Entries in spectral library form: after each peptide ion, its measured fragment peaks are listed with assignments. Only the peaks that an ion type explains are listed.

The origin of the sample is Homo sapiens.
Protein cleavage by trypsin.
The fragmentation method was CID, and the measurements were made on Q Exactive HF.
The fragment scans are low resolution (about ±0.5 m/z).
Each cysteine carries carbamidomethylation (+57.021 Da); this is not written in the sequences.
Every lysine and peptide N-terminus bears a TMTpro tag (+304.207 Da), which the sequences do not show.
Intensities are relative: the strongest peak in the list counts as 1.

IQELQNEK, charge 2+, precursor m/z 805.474
390.28|0.103 "a1+"
418.34|0.293 "b1+"
451.32|0.250 "y1+"
452.35|0.035 "y1+ 13C"
546.36|0.132 "b2+"
562.36|0.036 "y2-H2O+"
580.35|0.133 "y2+"
647.37|0.038 "a3+"
675.36|0.265 "b3+"
694.41|0.250 "y3+"
695.48|0.035 "y3+ 13C"
770.54|0.438 "b4-H2O+"
771.49|1.000 "b4-NH3+"
772.47|0.116 "b4-NH3+ 13C"
796.66|0.688 "precursor-H2O++"
822.42|0.104 "y4+"
823.38|0.035 "y4+ 13C"
916.53|0.222 "b5+"
935.51|0.237 "y5+"
936.49|0.055 "y5+ 13C"
1030.55|0.093 "b6+"
1046.56|0.043 "y6-H2O+"
1064.57|0.127 "y6+"
1065.53|0.044 "y6+ 13C"
1159.59|0.226 "b7+"
1160.60|0.059 "b7+ 13C"
1174.60|0.033 "y7-H2O+"
1175.58|0.138 "y7-NH3+"
1192.63|0.307 "y7+"
1193.65|0.081 "y7+ 13C"
Confidence: firm, 99%

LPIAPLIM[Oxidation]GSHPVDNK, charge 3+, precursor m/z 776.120
418.34|0.526 "b1+"
419.30|0.054 "b1+ 13C"
451.34|0.141 "y1+"
565.40|0.362 "y2+"
566.28|0.051 "y2+ 13C"
579.33|0.079 "y8++"
628.50|0.118 "b3+"
663.34|0.054 "y3-NH3+"
680.39|0.163 "y3+"
681.50|0.255 "b4-H2O+"
699.52|0.294 "b4+"
700.58|0.102 "b4+ 13C"
717.03|0.274 "b11-H2O++"
726.03|0.272 "b11++"
814.56|0.167 "y12++"
823.98|0.063 "b13++"
876.50|1.000 "y5+"
877.48|0.161 "y5+ 13C"
881.70|0.341 "b14++"
909.65|0.096 "b6+"
938.63|0.099 "b15++"
955.16|0.863 "y15++"
1013.57|0.059 "y6+"
1157.64|0.064 "y8+"
1313.82|0.068 "b10+"
Confidence: firm, 99%

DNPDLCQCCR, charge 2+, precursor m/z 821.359
420.26|0.556 "b1+"
534.31|0.243 "b2+"
623.26|0.047 "y4+"
746.32|0.880 "b4+"
747.18|0.201 "b4+ 13C"
783.33|0.123 "y5+"
812.52|0.316 "precursor-H2O++"
859.42|0.109 "b5+"
896.34|1.000 "y6+"
897.30|0.253 "y6+ 13C"
1011.37|0.156 "y7+"
1012.40|0.056 "y7+ 13C"
1019.44|0.088 "b6+"
1108.39|0.478 "y8+"
1109.46|0.096 "y8+ 13C"
1147.46|0.090 "b7+"
1222.43|0.693 "y9+"
1223.39|0.202 "y9+ 13C"
1467.62|0.054 "b9+"
Confidence: firm, 99%